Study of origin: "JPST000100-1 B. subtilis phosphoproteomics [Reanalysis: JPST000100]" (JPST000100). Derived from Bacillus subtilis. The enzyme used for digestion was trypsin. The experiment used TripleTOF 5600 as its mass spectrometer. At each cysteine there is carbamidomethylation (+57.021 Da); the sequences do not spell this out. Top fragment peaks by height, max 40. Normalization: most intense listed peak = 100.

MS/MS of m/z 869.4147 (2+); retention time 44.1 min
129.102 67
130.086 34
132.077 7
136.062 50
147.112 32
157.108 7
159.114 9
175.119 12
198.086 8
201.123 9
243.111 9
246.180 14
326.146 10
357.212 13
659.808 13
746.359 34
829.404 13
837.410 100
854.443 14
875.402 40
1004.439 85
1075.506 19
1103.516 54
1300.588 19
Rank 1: RQENFAEEVM[Oxidation]NQVK
Confidence: 90%
PTMs: oxidation on M10; Molecular formula: C72H116N22O26S; Calculated monoisotopic mass: 1736.8152 Da; Mass error: -0.2 ppm; Matched intensity: 73%; Bond coverage: 6 of 13; Source protein: Elongation factor Ts (tsf, P80700); Stretches of unproven order: R1-A6, M10-Q12
Annotation: p-CH4SO++ 837.410, b8+ 1004.439, y1-H2O+ 129.102, b9+ 1103.516, b7+ 875.402, b6+ 746.359, y1-NH3+ 130.086, y1+ 147.112, b11-CH4SO+ 1300.588, y2+ 246.180, y3-NH3+ 357.212